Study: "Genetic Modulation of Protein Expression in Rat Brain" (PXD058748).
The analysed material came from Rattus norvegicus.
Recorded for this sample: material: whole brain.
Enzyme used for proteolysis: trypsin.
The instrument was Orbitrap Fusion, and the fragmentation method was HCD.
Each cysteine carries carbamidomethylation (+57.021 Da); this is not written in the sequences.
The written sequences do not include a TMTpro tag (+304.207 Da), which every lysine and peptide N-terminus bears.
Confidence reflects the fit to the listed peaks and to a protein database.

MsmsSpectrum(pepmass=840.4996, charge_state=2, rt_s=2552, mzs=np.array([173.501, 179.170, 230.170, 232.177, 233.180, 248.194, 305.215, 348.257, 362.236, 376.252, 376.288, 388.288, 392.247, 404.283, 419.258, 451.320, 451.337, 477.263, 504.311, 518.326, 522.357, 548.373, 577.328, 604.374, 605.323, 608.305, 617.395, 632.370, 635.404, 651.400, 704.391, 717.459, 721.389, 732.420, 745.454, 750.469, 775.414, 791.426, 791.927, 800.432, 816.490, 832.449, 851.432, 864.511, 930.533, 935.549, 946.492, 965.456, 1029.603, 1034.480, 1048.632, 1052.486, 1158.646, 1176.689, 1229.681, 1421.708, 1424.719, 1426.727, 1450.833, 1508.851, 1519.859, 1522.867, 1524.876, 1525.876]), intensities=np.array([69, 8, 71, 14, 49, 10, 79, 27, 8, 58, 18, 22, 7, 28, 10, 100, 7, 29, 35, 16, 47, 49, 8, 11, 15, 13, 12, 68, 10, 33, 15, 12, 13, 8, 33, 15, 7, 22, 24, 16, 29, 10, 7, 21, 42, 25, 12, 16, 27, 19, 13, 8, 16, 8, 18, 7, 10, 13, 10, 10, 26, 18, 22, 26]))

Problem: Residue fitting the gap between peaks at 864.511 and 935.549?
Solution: The peaks are 71.038 apart, matching alanine (A) with residue mass 71.037.

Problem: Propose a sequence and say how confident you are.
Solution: AQQLANVEAK, 99%

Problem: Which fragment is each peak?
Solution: 305.215 [cleaved tag] | 348.257 [a1] | 376.252 [b1] | 451.320 [y1] | 504.311 [b2] | 522.357 [y2] | 604.374 [a3] | 632.370 [b3] | 651.400 [y3] | 717.459 [a4] | 745.454 [b4] | 750.469 [y4] | 816.490 [b5] | 864.511 [y5] | 930.533 [b6] | 935.549 [y6] | 1029.603 [b7] | 1048.632 [y7] | 1158.646 [b8] | 1176.689 [y8] | 1229.681 [b9]
Probable co-eluting peptide: NGEVQNLAVK [z=2] - 605.323 [b3] | 704.391 [b4] | 832.449 [b5] | 946.492 [b6]